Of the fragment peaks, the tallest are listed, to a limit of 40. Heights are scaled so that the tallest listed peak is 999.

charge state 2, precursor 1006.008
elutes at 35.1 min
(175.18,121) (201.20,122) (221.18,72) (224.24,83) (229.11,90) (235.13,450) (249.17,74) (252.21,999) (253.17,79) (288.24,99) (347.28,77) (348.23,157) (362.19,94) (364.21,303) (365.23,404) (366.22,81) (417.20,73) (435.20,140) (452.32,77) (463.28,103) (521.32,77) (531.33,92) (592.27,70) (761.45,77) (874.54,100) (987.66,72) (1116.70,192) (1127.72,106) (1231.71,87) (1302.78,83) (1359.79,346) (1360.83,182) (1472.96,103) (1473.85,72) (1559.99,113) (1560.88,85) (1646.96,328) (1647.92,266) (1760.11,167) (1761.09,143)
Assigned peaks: b_2 252.21 | b_2-NH3 235.13 | b_3 365.23 | y_12 1359.79 | y_15 1646.96 | y_15 isotope 1647.92 | y_9 1116.70 | y_12 isotope 1360.83 | y_16 1760.11 | b_3-NH3 348.23 | y_16 isotope 1761.09 | b_4-NH3 435.20 | y_1 175.18 | y_14 1559.99 | y_13 1472.96 | y_7 874.54 | y_2 288.24 | y_4 531.33 | y_10 1231.71 | y_14 isotope 1560.88 | y_11 1302.78 | a_2 224.24 | b_3 isotope 366.22 | b_3-H2O 347.28 | y_6 761.45 | b_5-H2O 521.32 | b_4 452.32 | y_3 417.20 | y_8 987.66 | y_13 isotope 1473.85
Sequences that fit:
  NHLSSLGADEILTENEIR (prob. 0.99)
PTMs: none
Calculated mass: 2010.0018 Da
Bond coverage: 15 of 17
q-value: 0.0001
From protein: Enoyl-[acyl-carrier-protein] reductase, mitochondrial (LOC411662, A0A7M7R813)
Protein positions: 218-235
Observed mass: 2010.001 Da
Stretches of unproven order: N1-H2, T13-E14

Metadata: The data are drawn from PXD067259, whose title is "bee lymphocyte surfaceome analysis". Species: Apis mellifera. Sample details: material: hemocytes; extract: cell-surface tryptic shaving peptides. Protein cleavage by trypsin. How were the spectra acquired? On Orbitrap Exploris 240, using HCD. MS2 resolution: low (0.5 m/z tolerance).